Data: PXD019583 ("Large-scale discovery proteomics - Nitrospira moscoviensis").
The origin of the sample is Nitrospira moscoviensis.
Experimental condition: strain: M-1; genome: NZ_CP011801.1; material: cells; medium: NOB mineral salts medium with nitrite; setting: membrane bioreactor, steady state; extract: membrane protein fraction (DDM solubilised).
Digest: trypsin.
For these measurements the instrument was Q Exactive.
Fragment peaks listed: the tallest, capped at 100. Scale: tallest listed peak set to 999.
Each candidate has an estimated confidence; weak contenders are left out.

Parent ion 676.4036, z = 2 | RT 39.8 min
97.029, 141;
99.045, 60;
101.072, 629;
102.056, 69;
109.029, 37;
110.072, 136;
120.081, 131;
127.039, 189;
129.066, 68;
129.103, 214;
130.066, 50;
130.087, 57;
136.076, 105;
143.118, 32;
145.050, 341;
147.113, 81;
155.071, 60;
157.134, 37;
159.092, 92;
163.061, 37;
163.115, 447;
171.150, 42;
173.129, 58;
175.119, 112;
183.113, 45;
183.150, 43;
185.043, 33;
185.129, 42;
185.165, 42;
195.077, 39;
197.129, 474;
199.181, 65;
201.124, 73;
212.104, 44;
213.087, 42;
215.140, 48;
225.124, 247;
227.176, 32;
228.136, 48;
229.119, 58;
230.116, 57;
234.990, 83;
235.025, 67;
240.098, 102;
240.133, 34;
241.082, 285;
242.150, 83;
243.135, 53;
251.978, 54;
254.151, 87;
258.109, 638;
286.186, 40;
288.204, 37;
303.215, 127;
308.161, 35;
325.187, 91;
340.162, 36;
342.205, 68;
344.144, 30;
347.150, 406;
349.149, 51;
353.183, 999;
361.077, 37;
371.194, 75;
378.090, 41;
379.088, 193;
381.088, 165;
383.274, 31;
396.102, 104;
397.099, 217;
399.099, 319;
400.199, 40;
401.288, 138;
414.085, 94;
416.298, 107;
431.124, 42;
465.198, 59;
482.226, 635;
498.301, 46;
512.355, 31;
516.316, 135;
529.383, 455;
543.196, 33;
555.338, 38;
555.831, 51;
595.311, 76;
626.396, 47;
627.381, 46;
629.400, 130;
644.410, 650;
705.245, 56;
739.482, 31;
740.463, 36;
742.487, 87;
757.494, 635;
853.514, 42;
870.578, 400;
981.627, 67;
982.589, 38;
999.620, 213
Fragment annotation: {"Imm-Q": 101.072, "Imm-E": 102.056, "y_1-H2O+": 129.103, "y_1-NH3+": 130.087, "y_1+": 147.113, "a_2+": 197.129, "int(LI-CO)": 199.181, "int(ID-CO)": 201.124, "int(EL-CO)": 215.140, "b_2+": 225.124, "int(LI)": 227.176, "int(ID)": 229.119, "int(QE-CO)": 230.116, "int(QE-H2O)": 240.098, "int(IQ)": 242.150, "int(EL)": 243.135, "int(QE)": 258.109, "y_2-NH3+": 286.186, "y_2+": 303.215, "a_3+": 325.187, "int(LID)": 342.205, "b_3+": 353.183, "int(IQE)": 371.194, "int(LLR)": 383.274, "y_3+": 416.298, "b_4-NH3+": 465.198, "b_4+": 482.226, "int(DLLR)": 498.301, "y_4-NH3+": 512.355, "y_4+": 529.383, "y_9-H2O++": 555.338, "y_9-NH3++": 555.831, "b_5+": 595.311, "y_5-H2O+": 626.396, "y_5-NH3+": 627.381, "y_5+": 644.410, "y_6-H2O+": 739.482, "y_6-NH3+": 740.463, "y_6+": 757.494, "y_7+": 870.578, "y_8-NH3+": 982.589, "y_8+": 999.620}
What it could be:
1. (pyro)-QIQELIDLLRK, very strong, 99%
Chemical formula: C61H106N16O18
Matched intensity: 58%
Bond coverage: 9 of 10
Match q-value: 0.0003
Species: Nitrospira moscoviensis
Neutral mass: 1350.793 Da
Order taken from the database: Q1-I2